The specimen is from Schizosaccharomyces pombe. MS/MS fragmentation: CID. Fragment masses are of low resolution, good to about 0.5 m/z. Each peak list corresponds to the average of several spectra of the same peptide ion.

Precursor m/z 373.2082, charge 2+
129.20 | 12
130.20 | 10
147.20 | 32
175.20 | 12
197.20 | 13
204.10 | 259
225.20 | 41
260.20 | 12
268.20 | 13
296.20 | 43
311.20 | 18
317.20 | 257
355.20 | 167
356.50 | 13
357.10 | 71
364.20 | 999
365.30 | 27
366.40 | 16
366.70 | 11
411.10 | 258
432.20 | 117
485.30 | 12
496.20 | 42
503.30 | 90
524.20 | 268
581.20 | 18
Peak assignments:
y1 +K	147.20
y2 +G	204.10
y3 +L	317.20
y4 +D	432.20
y5 +A	503.30
b2-H2O	225.20
b3-H2O	296.20
b4-H2O	411.10
b5-H2O	524.20
p-H2O++	364.20
Best match: ELADLGK
Probability correct: 0.99
Modified residues: none
Chemical formula: C32H56N8O12
Explained intensity: 84%
Backbone bonds with an ion: 5 of 6
Organism: Schizosaccharomyces pombe
Order taken from the database: E1-L2